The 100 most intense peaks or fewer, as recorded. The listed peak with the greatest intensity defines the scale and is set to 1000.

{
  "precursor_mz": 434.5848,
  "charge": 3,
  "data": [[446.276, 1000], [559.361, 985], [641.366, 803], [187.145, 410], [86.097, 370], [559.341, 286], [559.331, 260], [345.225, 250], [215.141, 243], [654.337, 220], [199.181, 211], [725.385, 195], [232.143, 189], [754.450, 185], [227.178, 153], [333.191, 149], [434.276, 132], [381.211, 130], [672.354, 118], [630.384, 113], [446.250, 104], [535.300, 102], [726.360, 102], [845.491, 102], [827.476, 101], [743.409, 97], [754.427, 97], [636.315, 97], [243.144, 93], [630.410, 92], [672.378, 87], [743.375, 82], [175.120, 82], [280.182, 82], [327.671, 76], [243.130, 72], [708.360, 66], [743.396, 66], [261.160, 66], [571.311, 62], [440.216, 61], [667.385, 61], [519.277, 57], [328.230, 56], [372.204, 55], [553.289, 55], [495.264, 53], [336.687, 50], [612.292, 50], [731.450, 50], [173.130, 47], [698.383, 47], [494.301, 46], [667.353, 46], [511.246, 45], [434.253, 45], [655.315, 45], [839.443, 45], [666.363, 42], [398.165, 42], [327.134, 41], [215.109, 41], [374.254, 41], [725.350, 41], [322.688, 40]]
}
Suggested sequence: TLLENTAITIGR (very strong, 99%)
PTMs: none
Elemental formula: C56H100N16O19
Calculated mass: 1300.7351 Da
Backbone bonds with an ion: 10 of 11
Protein match: Transportin-1 (TNPO1, Q92973)
Position in protein: 774-785
Neutral mass: 1300.733 Da
Stretches of unproven order: T1-L2
Assignments: y1 (175.12), y2 (232.14), y3 (345.23), y4 (446.28), y5 (559.36), y5^2 (280.18), y6 (630.38), y7 (731.45), y8 (845.49), b2 (215.14), b3 (328.23), b5 (571.31), b6 (672.35), b7 (743.40), y8-18 (827.48), y10-18^2 (535.30), b6-18 (654.34), b7-18 (725.39), b7-17 (726.36), b8-17 (839.44), a2 (187.15), internal LL-28 (199.18), internal LL (227.18), immonium L/I (86.10)

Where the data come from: This one is from Homo sapiens. Digestion enzyme: trypsin. What were the spectra measured on? TripleTOF 5600.